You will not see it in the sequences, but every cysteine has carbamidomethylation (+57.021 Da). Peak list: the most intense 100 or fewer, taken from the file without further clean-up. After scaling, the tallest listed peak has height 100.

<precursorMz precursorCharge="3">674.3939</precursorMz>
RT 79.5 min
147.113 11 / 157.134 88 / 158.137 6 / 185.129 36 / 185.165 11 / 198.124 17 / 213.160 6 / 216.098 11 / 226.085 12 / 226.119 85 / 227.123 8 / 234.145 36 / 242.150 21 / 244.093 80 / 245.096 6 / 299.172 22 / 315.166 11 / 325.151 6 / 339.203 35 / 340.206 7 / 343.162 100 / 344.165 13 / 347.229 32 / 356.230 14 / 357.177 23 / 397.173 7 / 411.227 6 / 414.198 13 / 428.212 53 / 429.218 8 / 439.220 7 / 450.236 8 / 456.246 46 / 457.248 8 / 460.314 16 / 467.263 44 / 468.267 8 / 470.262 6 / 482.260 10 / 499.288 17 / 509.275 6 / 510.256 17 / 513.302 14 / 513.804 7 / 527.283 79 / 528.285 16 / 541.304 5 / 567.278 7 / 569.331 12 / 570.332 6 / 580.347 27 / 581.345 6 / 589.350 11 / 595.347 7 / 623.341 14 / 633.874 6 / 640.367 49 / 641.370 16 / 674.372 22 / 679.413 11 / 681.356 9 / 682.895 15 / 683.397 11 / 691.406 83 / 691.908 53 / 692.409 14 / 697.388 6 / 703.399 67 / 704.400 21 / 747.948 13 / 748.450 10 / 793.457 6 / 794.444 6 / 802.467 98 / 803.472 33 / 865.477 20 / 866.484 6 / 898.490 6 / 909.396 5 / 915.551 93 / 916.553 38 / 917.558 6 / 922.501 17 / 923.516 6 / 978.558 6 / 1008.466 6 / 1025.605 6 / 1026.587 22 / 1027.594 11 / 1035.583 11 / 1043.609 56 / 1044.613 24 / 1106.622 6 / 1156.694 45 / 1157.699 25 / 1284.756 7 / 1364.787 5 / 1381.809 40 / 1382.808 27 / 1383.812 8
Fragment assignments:
m/z 147.11: y1 +K
m/z 234.15: y2 +S
m/z 347.23: y3 +L
m/z 460.31: y4 +I
m/z 703.40: y6 +NE
m/z 802.47: y7 +V
m/z 915.55: y8 +L
m/z 1043.61: y9 +Q
m/z 1156.69: y10 +L
m/z 1284.76: y11 +Q
m/z 1381.81: y12 +P
m/z 691.41: y12++
m/z 747.95: y13++ +I
m/z 185.13: b2 +AI
m/z 299.17: b3 +N
m/z 428.21: b4 +E
m/z 527.28: b5 +V
m/z 640.37: b6 +I
m/z 865.48: b8 +PQ
m/z 978.56: b9 +L
m/z 1106.62: b10 +Q
m/z 1025.61: y9-H2O
m/z 1026.59: y9-NH3
m/z 513.30: y9-H2O++
m/z 633.87: y11-H2O++
m/z 1364.79: y12-NH3
m/z 682.90: y12-NH3++
m/z 509.28: b5-H2O
m/z 510.26: b5-NH3
m/z 623.34: b6-NH3
m/z 157.13: a2
m/z 499.29: a5
m/z 185.17: internal VI-CO
m/z 198.12: internal PQ-CO
m/z 213.16: internal VI
m/z 216.10: internal NE-CO
m/z 226.09: internal NE-H2O
m/z 226.12: internal PQ
m/z 242.15: internal QL
m/z 244.09: internal NE
m/z 325.15: internal NEV-H2O
m/z 339.20: internal IPQ
m/z 343.16: internal NEV
m/z 357.18: internal INE
m/z 456.25: internal INEV
m/z 467.26: internal PQLQ
m/z 470.26: internal NEIL
m/z 580.35: internal PQLQL
m/z 679.41: internal PQLQLV
m/z 158.14: a2 M+1
m/z 227.12: internal PQ M+1
m/z 245.10: internal NE M+1
m/z 340.21: internal IPQ M+1
m/z 344.17: internal NEV M+1
m/z 429.22: b4 M+1
m/z 457.25: internal INEV M+1
m/z 468.27: internal PQLQ M+1
m/z 513.80: y9-H2O++ M+1
m/z 528.29: b5 M+1
m/z 581.35: internal PQLQL M+1
m/z 641.37: b6 M+1
m/z 683.40: y12-NH3++ M+1
m/z 691.91: y12++ M+1
m/z 692.41: y12++ M+2
m/z 704.40: y6 M+1
m/z 748.45: y13++ M+1
m/z 803.47: y7 M+1
m/z 866.48: b8 M+1
m/z 916.55: y8 M+1
m/z 917.56: y8 M+2
m/z 1027.59: y9-NH3 M+1
m/z 1044.61: y9 M+1
m/z 1157.70: y10 M+1
m/z 1382.81: y12 M+1
m/z 1383.81: y12 M+2
Top hit: AINEVIPQLQLVNEILSK
ID confidence: 0.99
Elemental formula: C91H157N23O28
Monoisotopic mass: 2020.1568 Da
Species: Photorhabdus laumondii
Residues whose order the peaks leave open: A1-I2, N13-E14

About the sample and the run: Derived from Photorhabdus laumondii. The protein sample was treated with trypsin for digestion. Mass spectrometer used: Q Exactive.